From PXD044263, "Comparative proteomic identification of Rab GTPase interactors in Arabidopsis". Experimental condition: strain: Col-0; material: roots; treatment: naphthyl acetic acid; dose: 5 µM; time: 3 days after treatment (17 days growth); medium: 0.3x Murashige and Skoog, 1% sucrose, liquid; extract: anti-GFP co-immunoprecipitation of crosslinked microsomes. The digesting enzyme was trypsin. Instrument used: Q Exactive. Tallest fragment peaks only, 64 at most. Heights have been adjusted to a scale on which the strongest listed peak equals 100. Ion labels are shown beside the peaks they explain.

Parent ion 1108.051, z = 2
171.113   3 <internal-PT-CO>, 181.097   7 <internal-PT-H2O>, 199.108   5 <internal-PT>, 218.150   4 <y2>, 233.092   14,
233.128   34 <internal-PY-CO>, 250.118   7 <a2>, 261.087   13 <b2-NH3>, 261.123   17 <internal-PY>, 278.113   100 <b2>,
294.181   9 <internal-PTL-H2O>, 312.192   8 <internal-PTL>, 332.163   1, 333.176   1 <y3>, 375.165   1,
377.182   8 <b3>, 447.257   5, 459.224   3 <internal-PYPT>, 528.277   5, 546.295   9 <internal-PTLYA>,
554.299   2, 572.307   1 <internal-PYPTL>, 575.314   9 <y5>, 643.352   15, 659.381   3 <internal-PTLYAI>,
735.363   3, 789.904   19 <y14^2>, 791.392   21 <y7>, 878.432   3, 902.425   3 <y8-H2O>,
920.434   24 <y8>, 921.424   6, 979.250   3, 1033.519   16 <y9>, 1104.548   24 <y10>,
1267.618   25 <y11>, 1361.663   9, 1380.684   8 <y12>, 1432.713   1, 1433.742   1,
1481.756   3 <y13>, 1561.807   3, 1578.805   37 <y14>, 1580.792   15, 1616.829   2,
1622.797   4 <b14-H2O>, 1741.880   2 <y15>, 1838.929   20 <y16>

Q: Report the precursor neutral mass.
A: By the relation M = (m/z − 1.00728) × 2, M is 2214.087 Da.

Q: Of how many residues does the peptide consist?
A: Its length is 19 residues.

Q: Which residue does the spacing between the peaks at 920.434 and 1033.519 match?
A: The gap is 113.085, which matches leucine or isoleucine (L/I), residue mass 113.084.

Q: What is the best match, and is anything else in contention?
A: YNVPYPTLYAIESENKDAK - confident, 99%

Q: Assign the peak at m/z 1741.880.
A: The peak at m/z 1741.880 is y15: the last 15 residues (YPTLYAIESENKDAK), charge 1+.

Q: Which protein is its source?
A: Glutathione S-transferase 3, mitochondrial (At1g65820, F4IBL0), residues 40 to 58; number of other genes with the same peptide: 2.